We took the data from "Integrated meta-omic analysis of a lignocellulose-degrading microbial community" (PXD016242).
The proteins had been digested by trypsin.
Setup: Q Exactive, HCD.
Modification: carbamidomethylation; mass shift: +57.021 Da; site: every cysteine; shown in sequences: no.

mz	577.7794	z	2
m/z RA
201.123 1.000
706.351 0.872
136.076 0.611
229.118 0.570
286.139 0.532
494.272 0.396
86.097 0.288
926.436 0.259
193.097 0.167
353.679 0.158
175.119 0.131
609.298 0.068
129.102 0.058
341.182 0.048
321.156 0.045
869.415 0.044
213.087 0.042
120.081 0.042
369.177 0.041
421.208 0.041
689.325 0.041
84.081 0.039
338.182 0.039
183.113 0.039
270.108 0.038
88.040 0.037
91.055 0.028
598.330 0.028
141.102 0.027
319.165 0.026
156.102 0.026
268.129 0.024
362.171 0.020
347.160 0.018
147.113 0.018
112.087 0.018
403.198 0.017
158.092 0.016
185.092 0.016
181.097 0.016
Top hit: DLGYPDGVYR
Certainty: 99%
PTMs: none
Theoretical neutral mass: 1153.5404 Da
Error: +3.3 ppm
Intensity explained: 89%
Cleavages seen: 7 of 9
From protein: F420-non-reducing hydrogenase subunit A (mvhA, Q50783)
Organism: Methanothermobacter thermautotrophicus
Interpreted peaks: 86.097 = L/I immonium, 88.040 = a1, 112.087 = R-NH3 immonium, 136.076 = Y immonium, 158.092 = y1-NH3, 175.119 = y1, 185.092 = PD-CO internal, 201.123 = a2, 213.087 = PD internal, 229.118 = b2, 268.129 = b3-H2O, 270.108 = PDG internal, 286.139 = b3, 321.156 = y2-NH3, 338.182 = y2, 353.679 = y6++, 369.177 = PDGV internal, 494.272 = y4, 609.298 = y5, 689.325 = y6-NH3, 706.351 = y6, 869.415 = y7, 926.436 = y8